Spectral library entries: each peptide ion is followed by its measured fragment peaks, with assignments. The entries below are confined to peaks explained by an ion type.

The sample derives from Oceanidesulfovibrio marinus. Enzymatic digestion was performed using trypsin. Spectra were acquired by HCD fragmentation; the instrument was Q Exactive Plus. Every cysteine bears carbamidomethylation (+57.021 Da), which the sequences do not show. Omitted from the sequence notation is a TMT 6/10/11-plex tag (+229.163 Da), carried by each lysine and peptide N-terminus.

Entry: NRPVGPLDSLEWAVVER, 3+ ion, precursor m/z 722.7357
158.092 6 y1-NH3
159.091 20 imm W
175.119 46 y1
230.170 23 intact tag
250.661 7 b2++
287.135 5 y2-NH3
377.233 6 b5++
383.192 6 GPLD internal
403.228 7 y3
425.758 5 b6++
502.298 8 y4
539.814 100 b8++
573.336 16 y5
583.330 14 b9++
639.871 11 b10++
679.408 8 b4-NH3
704.393 37 b11++
716.731 13 prec-H2O+++
736.429 9 b5-NH3
759.414 20 y6
797.431 10 b12++
832.950 25 b13++
882.490 13 b14++
888.458 14 y7
996.540 8 b16++
1088.569 30 y9
1203.602 6 y10
Est. probability: 99%

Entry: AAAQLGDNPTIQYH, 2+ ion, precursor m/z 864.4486
101.071 4 imm Q
110.071 32 imm H
136.076 19 imm Y
156.077 100 y1
171.112 4 LG internal
181.097 8 PT-H2O internal
199.107 7 PT internal
230.170 15 intact tag
242.149 3 QL internal
301.128 10 y2-H2O
301.207 9 b1
319.139 48 y2
372.244 8 b2
429.187 13 y3-H2O
430.170 17 y3-NH3
440.249 8 PTIQ internal
443.281 9 b3
447.198 17 y3
560.283 8 y4
571.340 22 b4
684.423 17 b5
741.440 4 b6
758.381 8 y6
855.443 4 prec-H2O++
855.937 8 prec-NH3++
856.474 28 b7
872.423 3 y7
970.516 44 b8
1150.608 5 b10-H2O
1151.596 3 b10-NH3
1168.614 14 b10
1263.687 4 b11-H2O
1264.681 4 b11-NH3
1281.697 10 b11
1409.761 9 b12
1572.821 6 b13
Est. probability: 99%

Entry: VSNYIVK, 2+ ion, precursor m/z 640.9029
136.075 10 imm Y
230.170 100 intact tag
301.243 26 a1
329.238 45 b1
376.275 67 y1
416.269 11 b2
475.343 25 y2
530.313 13 b3
588.427 14 y3
631.898 10 prec-H2O++
632.390 24 prec-NH3++
665.380 6 a4
693.376 17 b4
751.490 9 y4
806.461 18 b5
865.529 6 y5
905.531 14 b6
952.566 28 y6
Est. probability: 99%

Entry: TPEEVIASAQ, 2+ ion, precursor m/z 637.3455
101.071 5 imm Q
102.055 4 imm E
141.066 3 AS-H2O internal
147.077 100 y1
159.077 7 AS internal
200.103 3 y2-H2O
201.087 18 y2-NH3
218.114 38 y2
230.170 30 intact tag
305.145 8 y3
331.218 14 b1
376.183 4 y4
557.315 5 b3
686.356 48 b4
757.431 6 a5
767.409 4 b5-H2O
785.425 90 b5
898.509 24 b6
969.546 16 b7
1038.567 10 b8-H2O
1056.578 9 b8
1109.605 5 b9-H2O
Est. probability: 99%

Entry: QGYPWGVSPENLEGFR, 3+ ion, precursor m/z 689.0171
102.055 5 imm E
120.081 19 imm F
136.076 23 imm Y
157.097 12 GV internal
159.092 15 imm W
175.119 21 y1
185.092 7 SP internal
187.107 7 VS internal
199.108 11 PE-CO internal
227.102 15 PE internal
230.170 28 intact tag
244.129 11 GVS internal
256.144 8 PW-CO internal
284.139 15 PW internal
341.144 5 PEN internal
358.228 8 b1
379.208 22 y3
415.250 19 b2
481.240 29 y8++
508.251 14 y4
524.756 7 y9++
550.318 17 a3
578.313 100 b3
621.336 7 y5
735.379 20 y6
833.449 8 a5
861.446 14 b5
864.420 13 y7
918.467 58 b6
961.473 64 y8
989.539 5 a7
1017.536 11 b7
1048.505 36 y9
1104.564 7 b8
1204.594 11 y11
Est. probability: 99%